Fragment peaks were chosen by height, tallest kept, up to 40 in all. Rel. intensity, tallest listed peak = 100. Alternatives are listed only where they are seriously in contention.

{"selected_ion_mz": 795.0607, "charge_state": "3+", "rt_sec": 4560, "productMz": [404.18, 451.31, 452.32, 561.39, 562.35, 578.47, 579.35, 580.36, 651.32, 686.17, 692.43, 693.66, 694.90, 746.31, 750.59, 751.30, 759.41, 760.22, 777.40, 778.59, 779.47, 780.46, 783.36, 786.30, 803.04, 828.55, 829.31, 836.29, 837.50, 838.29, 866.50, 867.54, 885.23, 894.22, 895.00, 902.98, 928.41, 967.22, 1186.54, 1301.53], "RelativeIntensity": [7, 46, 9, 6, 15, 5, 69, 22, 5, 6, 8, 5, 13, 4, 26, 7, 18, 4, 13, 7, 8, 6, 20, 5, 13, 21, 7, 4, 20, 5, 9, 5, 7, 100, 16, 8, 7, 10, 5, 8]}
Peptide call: (+304.21)-VFC(+45.99)VEEEDSESSLQK(+304.21), confident, 99%
Mods: a TMTpro tag on the N-terminus, methylthio (MMTS) blocking on C3 and a TMTpro tag on K15 | Chemical formula: C89[13C]14H165N19[15N]4O36S2 | Calculated monoisotopic mass: 2382.1580 Da | Precursor error: +0.9 ppm | Matched intensity: 75% | Bonds covered: 10 of 14 | Protein match: Ribosomal RNA processing protein 1 homolog B (RRP1B, Q14684) | Location: 384-398 | Organism: Homo sapiens | Neutral mass: 2382.160 Da | Residues the ladder does not order: F2-E5
Peak assignments:
451.31	y1+
579.35	y2+
692.43	y3+
779.47	y4+
866.50	y5+
404.18	b1+
928.41	b5+
1186.54	b7+
1301.53	b8+
651.32	b8++
694.90	b9++
759.41	b10++
803.04	b11++
902.98	b13++
967.22	b14++
561.39	y2-H2O+
562.35	y2-NH3+
750.59	b10-H2O++
837.50	b12-H2O++
894.22	b13-H2O++
452.32	y1+ isotope
580.36	y2+ isotope
867.54	y5+ isotope

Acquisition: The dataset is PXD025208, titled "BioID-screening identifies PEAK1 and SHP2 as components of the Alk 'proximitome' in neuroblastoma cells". Species: Homo sapiens. Experimental condition: strain: neuroblastoma cell line expressing inducible ALK-BirA*; material: cells; extract: streptavidin pull-down of biotinylated proteins. The proteins had been digested by trypsin. The fragmentation method was CID, and the measurements were made on Orbitrap Fusion Lumos. Low-resolution MS/MS; allow 0.5 m/z on fragment masses.